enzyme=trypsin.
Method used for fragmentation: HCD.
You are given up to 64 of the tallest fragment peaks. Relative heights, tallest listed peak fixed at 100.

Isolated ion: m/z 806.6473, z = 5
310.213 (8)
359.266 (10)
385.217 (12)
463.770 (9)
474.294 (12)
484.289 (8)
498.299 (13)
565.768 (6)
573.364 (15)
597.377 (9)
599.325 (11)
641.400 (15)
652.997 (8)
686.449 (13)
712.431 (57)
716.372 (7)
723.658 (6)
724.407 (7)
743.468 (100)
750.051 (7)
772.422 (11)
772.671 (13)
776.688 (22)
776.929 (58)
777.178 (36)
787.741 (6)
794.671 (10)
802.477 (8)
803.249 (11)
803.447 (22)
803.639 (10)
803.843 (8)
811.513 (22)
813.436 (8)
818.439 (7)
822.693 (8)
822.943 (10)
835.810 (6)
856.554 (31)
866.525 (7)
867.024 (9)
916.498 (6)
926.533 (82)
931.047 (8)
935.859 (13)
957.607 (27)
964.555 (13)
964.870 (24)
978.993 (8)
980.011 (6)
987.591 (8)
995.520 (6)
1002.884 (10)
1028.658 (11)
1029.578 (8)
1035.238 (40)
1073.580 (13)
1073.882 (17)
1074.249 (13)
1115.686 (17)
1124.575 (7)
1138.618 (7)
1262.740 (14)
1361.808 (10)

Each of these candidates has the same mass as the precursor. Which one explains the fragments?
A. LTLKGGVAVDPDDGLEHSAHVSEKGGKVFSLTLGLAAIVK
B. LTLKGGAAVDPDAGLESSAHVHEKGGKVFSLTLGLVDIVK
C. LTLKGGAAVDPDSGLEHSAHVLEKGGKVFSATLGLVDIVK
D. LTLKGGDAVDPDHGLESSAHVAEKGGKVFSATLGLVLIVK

Result: C, LTLKGGAAVDPDSGLEHSAHVLEKGGKVFSATLGLVDIVK. In terms of matched b and y ions, the counts are 1 for A, 18 for B, 27 for C and 1 for D.

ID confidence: 99%
Explained peaks:
743.468	y7
926.533	b10
712.431	b8
1035.238	y30^3+
856.554	y8
957.607	y9
811.513	b9
803.447	precursor-NH3^5+ isotope
1115.686	y11
573.364	y5
641.400	b7
1262.740	y12
1073.580	y31^3+
964.555	y28^3+
686.449	y6
474.294	y4
803.249	precursor-NH3^5+
359.266	y3
1361.808	y13
1002.884	y29^3+
867.024	y17^2+ isotope
463.770	b10^2+
802.477	y16^2+
978.993	b20^2+
931.047	y18^2+
652.997	b20^3+
310.213	b3-H2O
987.591	y19^2+
1138.618	b12
866.525	y17^2+
835.810	y24^3+